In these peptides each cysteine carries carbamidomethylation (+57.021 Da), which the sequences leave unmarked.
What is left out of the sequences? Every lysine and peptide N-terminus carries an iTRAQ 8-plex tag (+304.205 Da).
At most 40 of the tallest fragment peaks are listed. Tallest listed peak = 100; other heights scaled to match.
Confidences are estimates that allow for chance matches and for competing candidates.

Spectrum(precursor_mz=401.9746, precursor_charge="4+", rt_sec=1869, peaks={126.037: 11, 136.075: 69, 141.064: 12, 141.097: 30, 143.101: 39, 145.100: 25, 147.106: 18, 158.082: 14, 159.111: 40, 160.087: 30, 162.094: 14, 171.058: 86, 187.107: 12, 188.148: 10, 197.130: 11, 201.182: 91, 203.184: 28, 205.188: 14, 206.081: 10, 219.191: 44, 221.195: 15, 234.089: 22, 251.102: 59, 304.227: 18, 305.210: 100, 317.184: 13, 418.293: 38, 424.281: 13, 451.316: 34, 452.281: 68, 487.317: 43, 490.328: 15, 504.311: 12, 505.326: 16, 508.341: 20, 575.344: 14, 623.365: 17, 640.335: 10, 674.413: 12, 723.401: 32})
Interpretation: FMGTELNGK
Probability: 0.90
Other candidates: none
Modifications: only the fixed ones; Formula: C57[13C]14H117N17[15N]2O20S; Calculated monoisotopic mass: 1603.8853 Da; Precursor error: -10.0 ppm; Bond coverage: 4 of 8; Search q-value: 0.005; Observed mass: 1603.869 Da
Explained peaks:
whole tag 305.210
a1 424.281
y1 451.316
b1 452.281
y2-H2O 490.328
y2 508.341
b3 640.335

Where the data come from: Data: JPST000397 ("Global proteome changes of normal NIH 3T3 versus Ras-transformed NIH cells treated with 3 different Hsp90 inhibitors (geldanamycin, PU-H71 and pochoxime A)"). Source species: Mus musculus. Sample details: material: cultured fibroblast cells; time: 24 h treatment; medium: DMEM with 10% fetal bovine serum; mixed in run: normal NIH-3T3 and Ras-transformed NIH-3T3 cells treated with vehicle (DMSO), geldanamycin, PU-H71 or pochoxime A. Digestion enzyme: trypsin. The measurements were made on TripleTOF 5600.